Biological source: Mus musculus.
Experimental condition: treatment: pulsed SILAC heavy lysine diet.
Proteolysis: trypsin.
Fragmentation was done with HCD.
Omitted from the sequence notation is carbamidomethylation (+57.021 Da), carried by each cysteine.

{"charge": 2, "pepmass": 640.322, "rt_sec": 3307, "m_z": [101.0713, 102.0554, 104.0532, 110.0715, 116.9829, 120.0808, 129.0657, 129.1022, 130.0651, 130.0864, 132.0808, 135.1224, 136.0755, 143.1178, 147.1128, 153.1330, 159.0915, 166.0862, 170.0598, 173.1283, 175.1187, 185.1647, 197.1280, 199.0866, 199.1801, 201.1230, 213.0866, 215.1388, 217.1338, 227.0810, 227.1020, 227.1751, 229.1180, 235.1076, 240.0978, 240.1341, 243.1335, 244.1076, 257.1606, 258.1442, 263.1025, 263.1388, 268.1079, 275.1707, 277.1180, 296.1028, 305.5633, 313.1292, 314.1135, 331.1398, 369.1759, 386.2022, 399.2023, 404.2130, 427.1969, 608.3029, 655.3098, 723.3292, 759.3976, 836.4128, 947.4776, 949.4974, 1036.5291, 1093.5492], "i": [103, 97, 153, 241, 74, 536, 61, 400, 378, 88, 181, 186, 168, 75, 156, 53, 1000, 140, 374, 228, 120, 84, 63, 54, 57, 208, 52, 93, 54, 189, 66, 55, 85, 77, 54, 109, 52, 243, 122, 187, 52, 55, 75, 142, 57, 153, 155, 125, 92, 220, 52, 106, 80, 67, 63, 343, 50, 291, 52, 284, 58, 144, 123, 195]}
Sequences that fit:
#1 WGSLLDGFEQK [0.99]
Intensity explained: 58%
Protein: EMILIN-3 (Emilin3, P59900)
Observed mass: 1278.629 Da
Specificity: one end was not made by the enzyme
Residues whose order the peaks leave open: G7-F8
Ions assigned: 147.1128 [y1]; 275.1707 [y2]; 404.2130 [y3]; 608.3029 [y5]; 723.3292 [y6]; 836.4128 [y7]; 949.4974 [y8]; 1036.5291 [y9]; 1093.5492 [y10]; 244.1076 [b2]; 331.1398 [b3]; 129.1022 [y1-H2O]; 130.0864 [y1-NH3]; 257.1606 [y2-H2O]; 258.1442 [y2-NH3]; 386.2022 [y3-H2O]; 313.1292 [b3-H2O]; 173.1283 [int. SL-CO]; 199.1801 [int. LL-CO]; 201.1230 [int. SL]; 227.1751 [int. LL]; 229.1180 [int. LD]; 277.1180 [int. FE]; 101.0713 [immonium Q]; 102.0554 [immonium E]; 120.0808 [immonium F]; 159.0915 [immonium W]